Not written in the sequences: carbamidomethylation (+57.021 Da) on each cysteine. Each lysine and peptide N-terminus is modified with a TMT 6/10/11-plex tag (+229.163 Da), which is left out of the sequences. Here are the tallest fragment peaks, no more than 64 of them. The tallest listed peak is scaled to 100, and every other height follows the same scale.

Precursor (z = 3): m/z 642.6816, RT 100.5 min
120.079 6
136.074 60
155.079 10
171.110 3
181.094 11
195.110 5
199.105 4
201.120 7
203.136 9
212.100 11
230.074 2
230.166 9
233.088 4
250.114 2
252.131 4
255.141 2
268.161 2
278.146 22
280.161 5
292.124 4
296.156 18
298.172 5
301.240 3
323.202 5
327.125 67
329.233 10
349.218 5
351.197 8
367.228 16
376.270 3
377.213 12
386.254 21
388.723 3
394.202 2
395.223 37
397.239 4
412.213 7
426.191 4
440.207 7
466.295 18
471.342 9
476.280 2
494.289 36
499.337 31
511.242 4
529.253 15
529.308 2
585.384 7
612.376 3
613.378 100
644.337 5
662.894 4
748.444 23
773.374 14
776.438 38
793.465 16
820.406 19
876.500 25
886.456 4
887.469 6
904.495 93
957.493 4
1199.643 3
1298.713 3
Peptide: VGINYQPPTVVPGGDLA (prob. 99%)
Mods: only the fixed ones; Formula: C85[13C]4H141N20[15N]O26; Matched intensity: 80%; Bonds covered: 10 of 16; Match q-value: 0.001; Precursor neutral mass: 1925.023 Da
Annotated peaks:
m/z 136.074: Y immonium
m/z 155.079: int PG
m/z 171.110: int GI
m/z 181.094: int PT-H2O
m/z 195.110: int PP
m/z 199.105: int PT
m/z 201.120: int TV
m/z 203.136: y2
m/z 212.100: int PGG
m/z 230.074: int GGD
m/z 230.166: whole tag
m/z 278.146: int PPT-H2O
m/z 280.161: int PTV-H2O
m/z 292.124: int YQ
m/z 296.156: int PPT
m/z 298.172: int PTV
m/z 301.240: a1
m/z 327.125: int PGGD
m/z 329.233: b1
m/z 386.254: b2
m/z 395.223: int PPTV
m/z 397.239: int PTVV
m/z 440.207: int PGGDL
m/z 471.342: a3
m/z 494.289: int PPTVV
m/z 499.337: b3
m/z 511.242: y6-H2O
m/z 529.253: y6
m/z 585.384: a4
m/z 613.378: b4
m/z 748.444: a5
m/z 776.438: b5
m/z 876.500: a6
m/z 887.469: b6-NH3
m/z 904.495: b6
m/z 1199.643: b9
m/z 1298.713: b10

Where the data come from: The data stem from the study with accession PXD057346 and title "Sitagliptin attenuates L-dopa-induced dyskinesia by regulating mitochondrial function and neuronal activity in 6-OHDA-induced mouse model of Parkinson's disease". Source organism: Mus musculus. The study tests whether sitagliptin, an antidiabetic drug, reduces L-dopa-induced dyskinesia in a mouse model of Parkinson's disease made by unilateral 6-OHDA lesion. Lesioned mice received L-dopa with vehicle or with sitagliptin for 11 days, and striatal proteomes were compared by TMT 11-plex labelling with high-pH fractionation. The sample: run type: fraction series; material: striatum; mixed conditions: vehicle + L-dopa and sitagliptin + L-dopa; fraction: fraction 01. The digest was prepared with trypsin. Run on Orbitrap Exploris 240, fragmented with HCD.